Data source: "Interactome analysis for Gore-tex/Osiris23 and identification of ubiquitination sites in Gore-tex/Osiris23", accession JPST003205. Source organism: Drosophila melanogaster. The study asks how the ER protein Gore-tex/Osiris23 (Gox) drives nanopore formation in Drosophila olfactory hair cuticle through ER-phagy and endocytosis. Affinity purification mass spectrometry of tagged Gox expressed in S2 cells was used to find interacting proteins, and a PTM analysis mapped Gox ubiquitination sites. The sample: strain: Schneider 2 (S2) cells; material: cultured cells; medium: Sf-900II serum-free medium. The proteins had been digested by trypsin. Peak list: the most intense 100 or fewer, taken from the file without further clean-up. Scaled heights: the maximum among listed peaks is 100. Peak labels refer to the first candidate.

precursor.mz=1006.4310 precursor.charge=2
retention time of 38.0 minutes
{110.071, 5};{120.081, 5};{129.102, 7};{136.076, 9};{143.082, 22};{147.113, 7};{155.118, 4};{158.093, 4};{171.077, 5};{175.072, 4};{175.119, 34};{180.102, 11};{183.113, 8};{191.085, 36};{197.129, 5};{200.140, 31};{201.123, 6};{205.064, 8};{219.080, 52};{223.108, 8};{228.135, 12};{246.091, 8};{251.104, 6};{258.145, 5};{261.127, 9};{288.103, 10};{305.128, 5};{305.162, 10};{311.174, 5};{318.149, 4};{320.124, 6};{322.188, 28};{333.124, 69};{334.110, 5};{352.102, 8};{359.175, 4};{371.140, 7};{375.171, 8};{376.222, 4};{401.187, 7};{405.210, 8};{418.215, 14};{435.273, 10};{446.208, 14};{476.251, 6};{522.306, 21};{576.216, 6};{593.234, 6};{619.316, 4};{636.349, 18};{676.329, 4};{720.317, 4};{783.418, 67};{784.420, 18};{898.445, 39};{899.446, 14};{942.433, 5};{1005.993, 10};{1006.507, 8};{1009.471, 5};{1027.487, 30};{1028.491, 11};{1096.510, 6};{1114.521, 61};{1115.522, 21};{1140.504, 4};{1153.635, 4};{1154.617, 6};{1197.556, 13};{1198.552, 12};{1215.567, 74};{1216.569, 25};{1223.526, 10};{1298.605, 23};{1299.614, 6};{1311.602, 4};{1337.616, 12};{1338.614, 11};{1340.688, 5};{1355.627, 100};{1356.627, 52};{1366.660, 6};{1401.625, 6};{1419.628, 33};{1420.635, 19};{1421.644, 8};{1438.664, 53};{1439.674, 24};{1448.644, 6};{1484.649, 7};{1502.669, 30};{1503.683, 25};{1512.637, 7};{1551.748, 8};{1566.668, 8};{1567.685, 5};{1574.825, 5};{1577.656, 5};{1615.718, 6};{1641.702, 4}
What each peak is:
ion	m/z
y1	175.119
y2	322.188
y3	435.273
y4	522.306
y5	636.349
y6	783.418
y7	898.445
y8	1027.487
y9	1114.521
y10	1215.567
y12	1419.628
y13	1566.668
b2	219.080
b3	333.124
b4	446.208
y1-NH3	158.093
y2-NH3	305.162
y5-NH3	619.316
y8-H2O	1009.471
y9-H2O	1096.510
y10-H2O	1197.556
y11-CH4SO	1298.605
y12-CH4SO	1355.627
y12-H2O	1401.625
y13-CH4SO	1502.669
b5-NH3	576.216
a2	191.085
a3	305.128
a4	418.215
SI-H2O internal	183.113
NI-CO internal	200.140
SI internal	201.123
M(ox)G internal	205.064
NI internal	228.135
MN internal	246.091
IM(ox) internal	261.127
IM(ox)G internal	318.149
M(ox)GM(ox) internal	352.102
MNI internal	359.175
NIM(ox) internal	375.171
immonium F	120.081
y6 iso1	784.420
y7 iso1	899.446
y8 iso1	1028.491
y9 iso1	1115.522
y10-H2O iso1	1198.552
y10 iso1	1216.569
y11-CH4SO iso1	1299.614
y12-CH4SO iso1	1356.627
y12 iso1	1420.635
y12 iso2	1421.644
y13-CH4SO iso1	1503.683
ID: SMNIM(ox)GM(ox)TSEDFNSIFR
Confidence in the match: 0.99
PTMs: oxidation on M5 and oxidation on M7; Monoisotopic mass: 2010.8485 Da; Mass error: -0.5 ppm; Intensity explained: 75%; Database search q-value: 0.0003